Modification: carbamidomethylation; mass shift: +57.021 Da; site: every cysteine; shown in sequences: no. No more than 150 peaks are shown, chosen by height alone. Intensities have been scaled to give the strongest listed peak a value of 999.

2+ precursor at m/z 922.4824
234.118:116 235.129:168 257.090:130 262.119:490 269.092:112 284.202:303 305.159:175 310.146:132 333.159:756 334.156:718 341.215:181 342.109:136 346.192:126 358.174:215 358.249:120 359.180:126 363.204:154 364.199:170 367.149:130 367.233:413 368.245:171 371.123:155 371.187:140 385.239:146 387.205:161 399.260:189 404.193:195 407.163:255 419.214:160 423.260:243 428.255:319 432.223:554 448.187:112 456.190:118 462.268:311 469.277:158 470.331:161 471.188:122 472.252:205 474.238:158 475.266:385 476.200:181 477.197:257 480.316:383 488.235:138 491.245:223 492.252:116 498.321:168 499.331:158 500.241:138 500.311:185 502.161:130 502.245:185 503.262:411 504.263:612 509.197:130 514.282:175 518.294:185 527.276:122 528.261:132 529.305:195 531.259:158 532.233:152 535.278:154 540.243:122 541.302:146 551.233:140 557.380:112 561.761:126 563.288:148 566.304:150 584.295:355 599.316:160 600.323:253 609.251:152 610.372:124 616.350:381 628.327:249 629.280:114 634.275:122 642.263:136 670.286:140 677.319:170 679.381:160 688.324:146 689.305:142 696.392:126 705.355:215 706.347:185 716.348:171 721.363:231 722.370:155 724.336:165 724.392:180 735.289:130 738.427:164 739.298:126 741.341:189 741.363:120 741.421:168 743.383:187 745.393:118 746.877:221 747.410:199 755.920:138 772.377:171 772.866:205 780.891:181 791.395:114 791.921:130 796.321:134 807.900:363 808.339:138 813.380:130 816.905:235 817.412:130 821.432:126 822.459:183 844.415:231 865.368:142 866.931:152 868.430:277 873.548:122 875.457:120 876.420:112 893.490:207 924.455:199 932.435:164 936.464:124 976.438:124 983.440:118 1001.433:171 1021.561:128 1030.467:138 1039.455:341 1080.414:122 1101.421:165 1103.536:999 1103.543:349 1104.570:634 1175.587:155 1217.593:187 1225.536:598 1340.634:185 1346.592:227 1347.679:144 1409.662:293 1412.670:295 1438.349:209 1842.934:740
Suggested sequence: VIATIENPADVCVVSTR
ID confidence: leaning, 75%
Other contenders: VIATIENPADVCVISSR, doubtful, 15%
Matched peaks (top candidate): 363.204 y3; 462.268 y4; 721.363 y6; 1103.543 y10; 1217.593 y11; 780.891 y14^2; 284.202 b3; 385.239 b4; 498.321 b5; 741.421 b7; 772.377 y14-NH3^2; 807.900 y15-NH3^2; 367.233 b4-H2O; 480.316 b5-H2O; 724.392 b7-NH3; 821.432 b8-NH3; 470.331 a5; 722.370 y6 isotope
Another precursor seems to contribute: NFAVALDAGDYAAASQEK/2 at m/z 920.94, with 262.119 b2; 432.223 b4; 491.245 y4; 503.262 b5; 616.350 b6; 1225.536 y12; 1409.662 y14

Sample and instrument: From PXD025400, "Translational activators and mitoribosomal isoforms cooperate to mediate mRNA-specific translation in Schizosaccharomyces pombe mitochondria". The sample material stems from Schizosaccharomyces pombe 927. The study identifies translational activators (Cbp7, Cbp8) and partners controlling Cytb and Cox1 synthesis in fission yeast mitochondria. cMyc-tagged Cbp7, Mrh5 and Ppr4 were immunoprecipitated from mitochondrial extracts, with an untagged wild type as control, and co-purifying proteins were identified by LC-MS/MS. Experimental condition: material: mitochondria; extract: anti-cMyc immunoprecipitate. Proteolysis was carried out with trypsin. Source instrument: timsTOF Pro.